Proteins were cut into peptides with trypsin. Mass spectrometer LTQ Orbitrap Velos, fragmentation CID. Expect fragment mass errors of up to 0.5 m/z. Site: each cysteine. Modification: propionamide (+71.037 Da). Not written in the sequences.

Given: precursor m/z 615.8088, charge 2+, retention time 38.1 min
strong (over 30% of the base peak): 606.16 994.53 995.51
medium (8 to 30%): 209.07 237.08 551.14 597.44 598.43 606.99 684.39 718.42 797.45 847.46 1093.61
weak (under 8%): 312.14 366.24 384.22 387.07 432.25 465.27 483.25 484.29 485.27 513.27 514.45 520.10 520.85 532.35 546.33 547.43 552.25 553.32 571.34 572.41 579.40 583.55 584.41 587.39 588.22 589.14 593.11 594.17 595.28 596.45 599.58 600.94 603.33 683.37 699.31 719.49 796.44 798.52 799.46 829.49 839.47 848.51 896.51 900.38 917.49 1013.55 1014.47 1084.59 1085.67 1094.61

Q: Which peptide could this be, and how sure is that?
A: HVFEGESNIAK
P(correct): 99%

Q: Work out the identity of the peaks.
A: 209.07 -> a(2), 237.08 -> b(2), 366.24 -> b(3)-H2O, 384.22 -> b(3), 513.27 -> b(4), 514.45 -> b(4) iso1, 532.35 -> y(5), 699.31 -> b(6), 718.42 -> y(7), 719.49 -> y(7) iso1, 829.49 -> y(8)-H2O, 847.46 -> y(8), 848.51 -> y(8) iso1, 900.38 -> b(8), 994.53 -> y(9), 995.51 -> y(9) iso1, 1013.55 -> b(9), 1014.47 -> b(9) iso1, 1084.59 -> b(10), 1085.67 -> b(10) iso1, 1093.61 -> y(10), 1094.61 -> y(10) iso1